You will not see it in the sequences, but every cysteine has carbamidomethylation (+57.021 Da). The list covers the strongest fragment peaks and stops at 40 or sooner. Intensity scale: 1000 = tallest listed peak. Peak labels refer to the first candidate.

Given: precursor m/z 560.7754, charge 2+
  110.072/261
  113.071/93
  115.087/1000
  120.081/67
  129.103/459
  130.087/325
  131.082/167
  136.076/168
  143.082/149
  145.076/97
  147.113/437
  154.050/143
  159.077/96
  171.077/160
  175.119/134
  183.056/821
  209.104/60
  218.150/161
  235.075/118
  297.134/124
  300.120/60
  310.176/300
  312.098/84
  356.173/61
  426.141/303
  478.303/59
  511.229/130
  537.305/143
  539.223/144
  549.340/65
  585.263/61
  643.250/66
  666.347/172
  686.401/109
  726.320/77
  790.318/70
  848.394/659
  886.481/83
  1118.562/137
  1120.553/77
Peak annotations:
H immonium: 110.072
F immonium: 120.081
y(1)-H2O: 129.103
y(1)-NH3: 130.087
y(1): 147.113
b(2)-CH4SO: 171.077
y(2): 218.150
b(2): 235.075
b(3)-CH4SO: 300.120
int(HAF): 356.173
y(4): 478.303
y(5): 549.340
b(6): 643.250
y(6): 686.401
b(7)-CH4SO: 726.320
b(7): 790.318
y(8): 886.481
parent: 1120.553
Best match: SM[Oxidation]EAHAFLAK
Conf.: secure
Chemical formula: C49H77N13O15S; Calculated mass: 1119.5383 Da; Error: -1.8 ppm; Intensity explained: 34%; Bonds covered: 7 of 9; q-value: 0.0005

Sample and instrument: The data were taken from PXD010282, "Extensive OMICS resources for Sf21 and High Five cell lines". The study covers Spodoptera frugiperda and Trichoplusia ni. Sample details: strain: Sf21; material: cells; extract: tryptic peptides, high pH reversed-phase prefractionated; method: MaxQuant Andromeda peak list, HCD FTMS. Enzyme: trypsin. Multiply charged fragments may be listed at their singly charged m/z, since the data were charge-deconvoluted.